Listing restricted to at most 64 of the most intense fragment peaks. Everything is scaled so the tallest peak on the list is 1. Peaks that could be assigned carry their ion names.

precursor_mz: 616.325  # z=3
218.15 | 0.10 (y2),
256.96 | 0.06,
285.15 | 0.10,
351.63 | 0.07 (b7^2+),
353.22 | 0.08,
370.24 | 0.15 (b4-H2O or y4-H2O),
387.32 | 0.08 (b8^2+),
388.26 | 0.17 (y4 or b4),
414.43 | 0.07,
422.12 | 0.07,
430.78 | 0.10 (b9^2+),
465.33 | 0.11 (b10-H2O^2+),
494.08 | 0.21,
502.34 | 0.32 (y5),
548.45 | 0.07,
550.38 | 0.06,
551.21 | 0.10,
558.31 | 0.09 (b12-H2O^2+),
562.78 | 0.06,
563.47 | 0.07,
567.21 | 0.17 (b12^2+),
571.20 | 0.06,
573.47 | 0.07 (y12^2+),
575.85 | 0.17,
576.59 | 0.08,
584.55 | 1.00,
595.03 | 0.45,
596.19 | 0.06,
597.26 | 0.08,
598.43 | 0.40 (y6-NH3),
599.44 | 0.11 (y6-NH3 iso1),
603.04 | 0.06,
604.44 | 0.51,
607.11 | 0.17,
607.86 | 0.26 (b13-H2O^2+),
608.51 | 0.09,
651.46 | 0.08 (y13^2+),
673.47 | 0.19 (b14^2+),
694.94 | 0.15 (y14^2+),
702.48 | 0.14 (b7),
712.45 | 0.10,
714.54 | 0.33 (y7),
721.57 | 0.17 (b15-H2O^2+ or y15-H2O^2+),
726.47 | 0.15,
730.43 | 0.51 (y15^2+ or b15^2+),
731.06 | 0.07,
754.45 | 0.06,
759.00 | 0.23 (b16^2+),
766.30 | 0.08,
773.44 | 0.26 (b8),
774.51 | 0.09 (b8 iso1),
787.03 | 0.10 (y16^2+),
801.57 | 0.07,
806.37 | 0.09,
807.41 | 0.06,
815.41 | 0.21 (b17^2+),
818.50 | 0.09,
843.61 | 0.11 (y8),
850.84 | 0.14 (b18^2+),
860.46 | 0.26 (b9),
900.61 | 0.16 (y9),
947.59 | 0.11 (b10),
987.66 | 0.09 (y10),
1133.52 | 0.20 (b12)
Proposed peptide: [Carbamyl]-GSSLASRASSGEVLNGLAK (probable, 85%)
Mods: carbamylation on the N-terminus
Calculated mass: 1845.9545 Da
Source protein: Transketolase (tkt, P45694)
Location: 351-369
Measured neutral mass: 1845.953 Da
Stretches of unproven order: G1-S3, L4-A5, V13-L14, N15-G16

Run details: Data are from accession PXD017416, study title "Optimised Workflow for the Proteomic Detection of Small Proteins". This one is from Bacillus subtilis subsp. subtilis str. 168. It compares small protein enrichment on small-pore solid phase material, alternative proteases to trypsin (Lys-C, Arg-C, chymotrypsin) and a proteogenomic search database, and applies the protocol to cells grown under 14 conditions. Sample conditions: strain: 168 trp+; material: cells; extract: Lys-C digest; method: LTQ Orbitrap Elite, CID. The peptides come from proteins digested with trypsin. These are CID spectra. Fragment tolerance: 0.5 m/z.